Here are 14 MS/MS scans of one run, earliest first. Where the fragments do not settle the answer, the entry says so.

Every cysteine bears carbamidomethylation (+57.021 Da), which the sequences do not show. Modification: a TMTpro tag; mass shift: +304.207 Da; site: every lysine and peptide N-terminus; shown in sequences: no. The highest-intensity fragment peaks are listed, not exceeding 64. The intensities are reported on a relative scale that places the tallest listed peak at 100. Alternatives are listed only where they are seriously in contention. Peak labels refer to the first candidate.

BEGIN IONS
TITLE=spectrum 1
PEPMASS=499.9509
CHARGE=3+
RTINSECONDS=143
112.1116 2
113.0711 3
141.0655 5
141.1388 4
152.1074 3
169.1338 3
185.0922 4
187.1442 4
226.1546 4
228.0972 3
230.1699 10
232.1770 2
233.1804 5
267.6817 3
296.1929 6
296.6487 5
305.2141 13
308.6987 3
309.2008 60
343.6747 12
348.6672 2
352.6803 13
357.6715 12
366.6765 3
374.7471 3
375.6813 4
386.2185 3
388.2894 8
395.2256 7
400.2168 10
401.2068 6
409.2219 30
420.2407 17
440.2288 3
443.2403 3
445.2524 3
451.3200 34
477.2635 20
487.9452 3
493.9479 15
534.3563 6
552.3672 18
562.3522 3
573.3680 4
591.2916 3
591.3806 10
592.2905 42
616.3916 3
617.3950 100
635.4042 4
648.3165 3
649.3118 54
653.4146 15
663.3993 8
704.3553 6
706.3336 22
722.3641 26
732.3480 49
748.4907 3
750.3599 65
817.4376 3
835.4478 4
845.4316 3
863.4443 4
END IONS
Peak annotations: y3-18 617.40, b5 750.36, y3-18^2 309.20, b4 649.31, b5-18 732.35, b3 592.29, y1 451.32, a5 722.36, b2 477.26, y2 552.37, b1 420.24, prec-18^3 493.95, whole tag 305.21, y2-18 534.36, y3 635.40, b6 863.44, a6 835.45, int T(-18.01)T 185.09, b6-18 845.43, y4^2 374.75, y4 748.49, y2-18^2 267.68
Interpretation: DGDGTIT(-18.01)TK, 0.75; alternatively DGDGTITT(-18.01)K, 0.10
These differ only in where the modification sits.

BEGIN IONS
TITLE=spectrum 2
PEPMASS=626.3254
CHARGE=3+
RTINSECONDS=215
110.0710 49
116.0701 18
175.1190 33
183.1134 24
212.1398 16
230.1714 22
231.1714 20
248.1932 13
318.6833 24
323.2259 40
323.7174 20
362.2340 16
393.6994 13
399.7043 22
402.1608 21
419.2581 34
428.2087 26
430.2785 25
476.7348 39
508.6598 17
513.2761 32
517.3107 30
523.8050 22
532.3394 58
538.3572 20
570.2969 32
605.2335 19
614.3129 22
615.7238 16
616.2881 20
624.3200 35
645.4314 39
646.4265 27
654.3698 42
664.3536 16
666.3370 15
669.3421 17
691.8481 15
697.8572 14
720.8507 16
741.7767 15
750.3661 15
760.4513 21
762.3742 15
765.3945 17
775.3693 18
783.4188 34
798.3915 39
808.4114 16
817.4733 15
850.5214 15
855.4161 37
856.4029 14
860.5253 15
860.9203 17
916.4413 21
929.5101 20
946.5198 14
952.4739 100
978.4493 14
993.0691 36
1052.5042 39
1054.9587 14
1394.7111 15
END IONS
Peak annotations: b2 532.34, Imm-H 110.07, y6 654.37, b3 645.43, y7 783.42, b1 419.26, y1 175.12, y5 517.31, y4 430.28, y6-18^2 318.68, b4 760.45, y7-18 765.39, y13-17^2 720.85, b5 817.47, b11-18^2 750.37, b6 946.52
Interpretation: NLLDGEM(+15.99)EHSAALR as its M+1 isotope, 0.99
Calculated mass: 1874.9481 Da

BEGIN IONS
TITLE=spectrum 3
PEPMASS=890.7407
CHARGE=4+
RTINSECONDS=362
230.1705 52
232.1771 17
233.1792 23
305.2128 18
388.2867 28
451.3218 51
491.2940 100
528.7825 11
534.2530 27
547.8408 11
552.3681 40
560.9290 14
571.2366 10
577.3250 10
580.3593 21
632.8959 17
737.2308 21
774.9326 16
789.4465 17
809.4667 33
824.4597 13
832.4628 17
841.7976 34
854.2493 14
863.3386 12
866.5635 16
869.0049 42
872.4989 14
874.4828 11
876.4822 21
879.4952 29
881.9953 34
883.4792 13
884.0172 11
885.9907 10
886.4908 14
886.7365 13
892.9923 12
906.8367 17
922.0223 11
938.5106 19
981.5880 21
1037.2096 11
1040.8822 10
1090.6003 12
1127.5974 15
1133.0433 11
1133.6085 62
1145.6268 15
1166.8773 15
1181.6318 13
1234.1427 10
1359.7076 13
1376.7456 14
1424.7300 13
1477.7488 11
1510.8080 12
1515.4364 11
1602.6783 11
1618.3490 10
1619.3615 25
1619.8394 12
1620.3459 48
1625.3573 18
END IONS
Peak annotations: b3^2 491.29, y1 451.32, y2 552.37, b15^3 841.80, y4 809.47, b11-18^2 879.50, b3 981.59, y5 938.51, whole tag 305.21, b6^2 632.90, b2 866.56, prec-17^4 886.49, prec-17^4+i 886.74, y10^2 892.99, b20^3 1037.21, b4^2 547.84
Interpretation: KEDIAVN(-17.03)GEVEGKEEVEQETK, 0.65

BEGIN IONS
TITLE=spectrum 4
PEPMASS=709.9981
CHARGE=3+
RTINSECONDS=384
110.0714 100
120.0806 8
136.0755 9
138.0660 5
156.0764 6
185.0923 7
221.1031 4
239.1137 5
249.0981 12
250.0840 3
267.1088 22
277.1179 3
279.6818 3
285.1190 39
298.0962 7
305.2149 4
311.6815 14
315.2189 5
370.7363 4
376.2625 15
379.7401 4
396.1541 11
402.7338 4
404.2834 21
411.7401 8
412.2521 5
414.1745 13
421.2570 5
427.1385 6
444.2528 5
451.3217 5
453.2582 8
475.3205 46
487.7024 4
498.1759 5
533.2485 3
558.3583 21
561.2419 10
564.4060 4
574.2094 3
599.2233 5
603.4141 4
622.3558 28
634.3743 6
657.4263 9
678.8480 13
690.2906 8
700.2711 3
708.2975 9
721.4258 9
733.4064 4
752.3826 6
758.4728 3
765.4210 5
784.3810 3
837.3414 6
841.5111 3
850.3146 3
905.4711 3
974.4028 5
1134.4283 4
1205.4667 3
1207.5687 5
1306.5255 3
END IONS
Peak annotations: Imm-H 110.07, b2 475.32, y2 285.12, b3 622.36, y2-18 267.11, b3-64 558.36, b1 404.28, int HEF 414.17, y3-18 396.15, int HEFF 561.24, b4 721.43, y5 708.30, b4-64 657.43, Imm-F 120.08, y5-18 690.29, int CH 298.10, int CHE 427.14, y6 837.34, int ACHE 498.18, y7 974.40, y8 1134.43, y7^2 487.70, whole tag 305.21, y9 1205.47, b5-64 758.47, y10 1306.53, int CHEF 574.21, b11^2 784.38, int EF 277.12
Interpretation: VAM(+15.99)VTTACHEFFEHE, 0.99
Calculated mass: 2126.9726 Da
Mass error: -0.1 ppm

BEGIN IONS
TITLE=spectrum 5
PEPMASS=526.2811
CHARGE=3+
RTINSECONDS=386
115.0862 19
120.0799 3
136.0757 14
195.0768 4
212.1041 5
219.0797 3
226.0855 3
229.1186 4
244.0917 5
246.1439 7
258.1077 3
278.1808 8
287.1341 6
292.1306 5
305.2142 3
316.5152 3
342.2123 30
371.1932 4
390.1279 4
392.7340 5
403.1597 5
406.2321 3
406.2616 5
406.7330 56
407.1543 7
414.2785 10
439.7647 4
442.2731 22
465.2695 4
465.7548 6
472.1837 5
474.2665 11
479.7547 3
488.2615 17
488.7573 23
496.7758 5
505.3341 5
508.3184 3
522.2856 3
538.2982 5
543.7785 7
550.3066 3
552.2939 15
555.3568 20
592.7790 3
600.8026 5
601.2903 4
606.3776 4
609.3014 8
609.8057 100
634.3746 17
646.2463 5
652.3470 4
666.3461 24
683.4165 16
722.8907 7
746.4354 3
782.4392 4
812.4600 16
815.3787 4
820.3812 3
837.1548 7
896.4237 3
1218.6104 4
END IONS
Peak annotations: b7^2 609.81, b4^2 406.73, b3^2 342.21, b8^2 666.35, b1 442.27, b2 555.36, b5^2 488.26, b3 683.42, b4 812.46, b6^2 552.29, Imm-Y 136.08, a1 414.28, b2^2 278.18, b6-17^2 543.78, y2 246.14, b9^2 722.89, int YQD 407.15, int YQ 292.13, b7-18^2 600.80, int QD 244.09, b7-17^2 601.29, int LQE 371.19, y2-17 229.12, b7 1218.61, b5-17^2 479.75, int QE 258.11, whole tag 305.21
Interpretation: HLQEYQDLLN, 0.99
Calculated mass: 1575.8218 Da
Mass error: -0.2 ppm

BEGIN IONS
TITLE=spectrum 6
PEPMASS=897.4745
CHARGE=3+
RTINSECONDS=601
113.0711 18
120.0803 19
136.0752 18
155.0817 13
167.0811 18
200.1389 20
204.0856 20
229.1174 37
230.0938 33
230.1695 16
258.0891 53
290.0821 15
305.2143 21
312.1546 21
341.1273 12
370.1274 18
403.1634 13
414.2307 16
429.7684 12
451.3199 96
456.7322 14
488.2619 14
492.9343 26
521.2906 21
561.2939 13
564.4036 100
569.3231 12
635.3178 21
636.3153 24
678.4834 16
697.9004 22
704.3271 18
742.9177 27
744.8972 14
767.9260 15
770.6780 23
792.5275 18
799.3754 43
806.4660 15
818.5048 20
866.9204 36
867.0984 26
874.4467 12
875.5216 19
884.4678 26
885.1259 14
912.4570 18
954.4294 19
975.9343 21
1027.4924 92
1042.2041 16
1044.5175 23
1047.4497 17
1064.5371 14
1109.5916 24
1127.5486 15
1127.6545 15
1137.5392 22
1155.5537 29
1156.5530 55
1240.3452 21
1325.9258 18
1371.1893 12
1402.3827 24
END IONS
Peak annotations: y2 564.40, y1 451.32, b6 1027.49, b7+i 1156.55, b4 799.38, b7 1155.55, a5 884.47, b3 636.32, b7-18 1137.54, b2 521.29, whole tag 305.21, y4-17 818.50, Imm-Y 136.08, b5 912.46, y10^2 767.93, a7 1127.55, int CLE 403.16
Interpretation: TDDYLDQPCLETVN(+0.98)RIK as its M+1 isotope, 0.85
Calculated mass: 2688.3926 Da

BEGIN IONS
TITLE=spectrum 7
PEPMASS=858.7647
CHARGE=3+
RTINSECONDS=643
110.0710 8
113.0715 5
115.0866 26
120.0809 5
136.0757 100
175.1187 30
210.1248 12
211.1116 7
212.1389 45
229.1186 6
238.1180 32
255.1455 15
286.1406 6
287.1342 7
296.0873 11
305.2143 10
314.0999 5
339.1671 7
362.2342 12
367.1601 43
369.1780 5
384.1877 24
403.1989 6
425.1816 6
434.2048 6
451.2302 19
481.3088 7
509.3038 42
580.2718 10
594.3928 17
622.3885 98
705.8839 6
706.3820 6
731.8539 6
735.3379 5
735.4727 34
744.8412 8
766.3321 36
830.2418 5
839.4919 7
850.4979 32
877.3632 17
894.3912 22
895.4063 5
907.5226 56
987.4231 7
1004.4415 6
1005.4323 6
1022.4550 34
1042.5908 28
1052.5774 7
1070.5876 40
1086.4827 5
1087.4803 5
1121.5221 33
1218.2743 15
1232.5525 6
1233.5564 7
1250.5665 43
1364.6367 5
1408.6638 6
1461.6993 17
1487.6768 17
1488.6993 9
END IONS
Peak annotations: Imm-Y 136.08, b3 622.39, b6 907.52, y10 1250.57, b2 509.30, b7 1070.59, y6 766.33, b4 735.47, y8 1022.46, y9 1121.52, b5 850.50, y1 175.12, a7 1042.59, y7 894.39, y3 451.23, a3 594.39, y7-17 877.36, b1 362.23, y4 580.27, whole tag 305.21, y2-17 287.13, y10-18+i 1233.56, a2 481.31, b7-18 1052.58, y8-17 1005.43, int IDG 286.14, int ID 229.12, y8-18 1004.44, y3-17 434.20, y10-18 1232.55, Imm-F 120.08
Interpretation: GFLIDGYPREVQQGEEFER as its M+1 isotope, 0.90
Calculated mass: 2572.2883 Da

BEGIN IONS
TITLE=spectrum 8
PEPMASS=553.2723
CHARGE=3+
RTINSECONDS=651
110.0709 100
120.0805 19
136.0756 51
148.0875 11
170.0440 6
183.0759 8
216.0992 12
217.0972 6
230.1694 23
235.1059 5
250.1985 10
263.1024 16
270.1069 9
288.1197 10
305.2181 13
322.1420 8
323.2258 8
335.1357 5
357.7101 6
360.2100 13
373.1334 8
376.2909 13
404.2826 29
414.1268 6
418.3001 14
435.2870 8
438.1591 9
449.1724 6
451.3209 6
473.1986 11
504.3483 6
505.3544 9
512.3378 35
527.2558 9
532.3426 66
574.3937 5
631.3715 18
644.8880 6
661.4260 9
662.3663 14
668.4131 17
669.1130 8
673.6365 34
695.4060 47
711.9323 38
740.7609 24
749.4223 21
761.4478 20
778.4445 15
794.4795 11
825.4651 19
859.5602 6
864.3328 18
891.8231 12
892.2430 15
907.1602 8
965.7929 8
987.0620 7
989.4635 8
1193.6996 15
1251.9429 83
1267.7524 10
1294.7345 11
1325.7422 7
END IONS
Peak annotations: b2 532.34, Imm-Y 136.08, b3 695.41, Imm-F 120.08, y8 864.33, b1 418.30, y2 216.10, b4 794.48, y5 473.20, y3-17 270.11, a2 504.35
Interpretation: LNYVFDEGEANT(-18.01), 0.35; alternatively LNYVFDE(-18.01)GEANT, 0.20; alternatively LNYVFDEGE(-18.01)ANT, 0.15; alternatively LNYVFD(-18.01)EGEANT, 0.10
These differ only in where the modification sits.

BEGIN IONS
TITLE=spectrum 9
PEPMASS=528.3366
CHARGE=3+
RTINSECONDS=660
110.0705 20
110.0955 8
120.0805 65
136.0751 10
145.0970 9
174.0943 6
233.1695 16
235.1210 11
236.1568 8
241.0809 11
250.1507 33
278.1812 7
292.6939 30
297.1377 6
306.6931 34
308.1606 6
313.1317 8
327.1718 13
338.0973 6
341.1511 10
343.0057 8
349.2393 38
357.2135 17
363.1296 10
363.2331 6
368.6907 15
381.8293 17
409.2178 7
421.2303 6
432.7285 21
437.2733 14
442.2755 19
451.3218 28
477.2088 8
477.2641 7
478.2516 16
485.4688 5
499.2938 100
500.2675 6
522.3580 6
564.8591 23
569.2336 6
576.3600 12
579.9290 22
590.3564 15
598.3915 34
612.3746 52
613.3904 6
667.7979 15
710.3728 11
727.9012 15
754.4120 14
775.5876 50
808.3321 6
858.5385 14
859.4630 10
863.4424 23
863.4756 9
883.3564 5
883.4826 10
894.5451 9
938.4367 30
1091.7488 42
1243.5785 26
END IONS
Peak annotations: b2 499.29, Imm-F 120.08, b3 612.37, y2 598.39, b3^2 306.69, b2^2 250.15, y1 451.32, Imm-H 110.07, b1 442.28, y4 858.54, b4^2 363.23
Interpretation: HGLIFLFK, 0.98
Calculated mass: 1581.9892 Da
Mass error: -0.8 ppm

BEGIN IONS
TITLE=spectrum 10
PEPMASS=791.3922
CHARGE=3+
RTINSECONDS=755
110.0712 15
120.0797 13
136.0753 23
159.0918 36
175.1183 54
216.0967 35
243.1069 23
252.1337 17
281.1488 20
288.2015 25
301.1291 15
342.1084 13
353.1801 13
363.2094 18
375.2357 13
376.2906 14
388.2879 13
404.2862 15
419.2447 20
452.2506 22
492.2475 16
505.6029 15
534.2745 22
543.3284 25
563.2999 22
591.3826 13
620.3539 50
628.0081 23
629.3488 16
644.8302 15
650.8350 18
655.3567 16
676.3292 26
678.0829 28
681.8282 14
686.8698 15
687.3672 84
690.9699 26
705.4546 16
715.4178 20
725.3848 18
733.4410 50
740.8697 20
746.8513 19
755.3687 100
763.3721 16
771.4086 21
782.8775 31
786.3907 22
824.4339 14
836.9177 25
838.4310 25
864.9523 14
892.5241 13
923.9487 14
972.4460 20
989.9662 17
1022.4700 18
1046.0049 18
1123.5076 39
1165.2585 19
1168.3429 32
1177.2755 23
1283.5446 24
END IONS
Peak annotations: y1 175.12, b3 620.35, b4 733.44, y9 1123.51, y2 288.20, y10 1283.54, y4 534.27, y3 419.24, b4-18 715.42, y8 1022.47, b1 404.29, a1 376.29
Interpretation: VSELNQLCTMEEVDMIR as its M+1 isotope, 0.99
Calculated mass: 2370.1554 Da

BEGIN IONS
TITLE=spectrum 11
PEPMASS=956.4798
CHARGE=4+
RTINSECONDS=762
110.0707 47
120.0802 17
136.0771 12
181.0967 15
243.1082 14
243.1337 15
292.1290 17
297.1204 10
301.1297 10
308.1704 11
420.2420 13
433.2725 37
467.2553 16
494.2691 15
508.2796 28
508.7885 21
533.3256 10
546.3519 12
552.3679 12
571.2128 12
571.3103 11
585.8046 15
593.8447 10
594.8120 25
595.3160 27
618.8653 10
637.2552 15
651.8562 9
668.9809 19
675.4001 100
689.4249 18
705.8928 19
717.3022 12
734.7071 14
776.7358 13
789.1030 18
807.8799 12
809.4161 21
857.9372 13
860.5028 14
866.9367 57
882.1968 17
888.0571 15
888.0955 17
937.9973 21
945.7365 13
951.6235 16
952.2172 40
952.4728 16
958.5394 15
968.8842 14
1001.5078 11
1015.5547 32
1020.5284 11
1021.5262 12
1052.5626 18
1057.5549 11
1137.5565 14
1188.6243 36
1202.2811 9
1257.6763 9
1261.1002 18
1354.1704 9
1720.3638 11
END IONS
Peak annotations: b3 675.40, Imm-H 110.07, b1 433.27, y8 1188.62, b6 1015.55, y8^2+i 595.32, y8^2 594.81, y3 689.42, y5^2 467.26, int PASDEH 637.26, y8-18^2 585.80, b5 958.54, y2 552.37, y6+i 1021.53, Imm-Y 136.08, b2 546.35, y6 1020.53, b8 1257.68
Interpretation: QLEPWGLEYQEANQVDWELPASDEHTK as its M+2 isotope, 0.85
Calculated mass: 3819.8877 Da

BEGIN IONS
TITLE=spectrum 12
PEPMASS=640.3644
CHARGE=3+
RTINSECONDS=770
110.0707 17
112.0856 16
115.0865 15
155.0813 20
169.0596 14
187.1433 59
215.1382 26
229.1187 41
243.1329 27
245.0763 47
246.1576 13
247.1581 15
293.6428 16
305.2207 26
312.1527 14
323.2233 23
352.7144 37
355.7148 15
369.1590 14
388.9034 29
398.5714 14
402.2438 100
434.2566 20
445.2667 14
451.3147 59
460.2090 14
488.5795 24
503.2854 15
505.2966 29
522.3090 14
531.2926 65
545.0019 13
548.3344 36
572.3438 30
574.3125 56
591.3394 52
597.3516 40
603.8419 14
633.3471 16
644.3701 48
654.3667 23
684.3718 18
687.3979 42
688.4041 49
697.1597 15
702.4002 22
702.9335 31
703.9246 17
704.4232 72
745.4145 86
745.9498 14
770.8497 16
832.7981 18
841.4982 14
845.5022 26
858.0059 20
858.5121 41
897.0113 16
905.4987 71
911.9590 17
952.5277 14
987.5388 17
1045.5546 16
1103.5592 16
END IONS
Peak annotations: y4 402.24, y7 745.41, b3 704.42, y5 531.29, b2-17 574.31, b2 591.34, y6 644.37, b3-17 687.40, y8 858.51, b3^2 352.71, b1 434.26, y9 987.54, Imm-R-17 112.09, y2 246.16
Interpretation: ER(+0.98)LLDELTLEGVAR, 0.90
Calculated mass: 1918.0696 Da
Mass error: +0.9 ppm

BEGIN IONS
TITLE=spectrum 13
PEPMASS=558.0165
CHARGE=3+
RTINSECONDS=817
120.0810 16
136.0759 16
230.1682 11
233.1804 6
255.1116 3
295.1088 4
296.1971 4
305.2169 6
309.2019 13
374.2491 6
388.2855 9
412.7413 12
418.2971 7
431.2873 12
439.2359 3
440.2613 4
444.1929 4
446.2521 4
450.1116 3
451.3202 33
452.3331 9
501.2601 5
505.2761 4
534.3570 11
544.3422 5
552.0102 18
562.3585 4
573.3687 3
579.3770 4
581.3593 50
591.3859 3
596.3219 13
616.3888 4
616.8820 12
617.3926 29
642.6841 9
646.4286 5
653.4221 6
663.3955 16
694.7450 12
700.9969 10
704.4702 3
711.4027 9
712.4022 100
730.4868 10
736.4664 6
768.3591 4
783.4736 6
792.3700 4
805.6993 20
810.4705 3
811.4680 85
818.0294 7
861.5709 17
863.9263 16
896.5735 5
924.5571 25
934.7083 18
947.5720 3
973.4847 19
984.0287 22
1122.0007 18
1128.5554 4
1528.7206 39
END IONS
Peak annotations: b3 712.40, b4 811.47, b2 581.36, y1 451.32, y3-18 617.39, b5 924.56, prec-18^3 552.01, y5 861.57, Imm-Y 136.08, y3-18^2 309.20, y5^2 431.29, y2 534.36, y4-18 730.49, b1 418.30, a4 783.47, int YM 295.11
Interpretation: LYMVLITT(-18.01)K, 0.75; alternatively LYMVLIT(-18.01)TK, 0.10
These differ only in where the modification sits.

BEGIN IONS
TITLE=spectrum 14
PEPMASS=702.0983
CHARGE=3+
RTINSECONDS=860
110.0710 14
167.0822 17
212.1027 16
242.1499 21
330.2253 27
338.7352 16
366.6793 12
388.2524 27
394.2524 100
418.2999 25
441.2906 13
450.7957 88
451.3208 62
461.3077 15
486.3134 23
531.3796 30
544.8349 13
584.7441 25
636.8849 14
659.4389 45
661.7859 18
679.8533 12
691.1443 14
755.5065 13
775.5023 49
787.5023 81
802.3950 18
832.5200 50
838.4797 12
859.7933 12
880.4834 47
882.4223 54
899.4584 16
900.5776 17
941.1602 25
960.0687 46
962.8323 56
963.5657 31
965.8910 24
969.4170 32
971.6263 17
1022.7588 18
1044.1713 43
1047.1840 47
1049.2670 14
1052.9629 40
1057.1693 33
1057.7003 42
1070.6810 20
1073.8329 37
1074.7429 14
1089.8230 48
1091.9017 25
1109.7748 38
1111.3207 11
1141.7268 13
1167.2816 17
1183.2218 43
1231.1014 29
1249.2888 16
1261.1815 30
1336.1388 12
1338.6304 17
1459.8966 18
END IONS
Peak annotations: b4 787.50, y1 451.32, y5 832.52, y4 775.50, b3 659.44, y6 963.57, b2 531.38, y4^2 388.25, b1 418.30, int AVA 242.15, b7 1070.68, b5 900.58, b6 971.63, b8 1141.73
Interpretation: ILQQLAVAMGPNIK, 0.99
Calculated mass: 2103.2735 Da
Mass error: -0.2 ppm

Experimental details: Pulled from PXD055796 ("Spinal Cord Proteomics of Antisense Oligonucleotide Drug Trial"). The origin of the sample is Homo sapiens. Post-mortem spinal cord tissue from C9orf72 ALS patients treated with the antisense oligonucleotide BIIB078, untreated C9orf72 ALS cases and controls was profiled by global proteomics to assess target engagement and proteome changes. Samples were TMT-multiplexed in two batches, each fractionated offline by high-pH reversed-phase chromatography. Experimental condition: run type: fraction series; material: spinal cord tissue; extract: high-pH reversed-phase peptide fraction; fraction: 60. The peptides result from digestion with trypsin. The fragmentation method was HCD, and the measurements were made on Orbitrap Astral.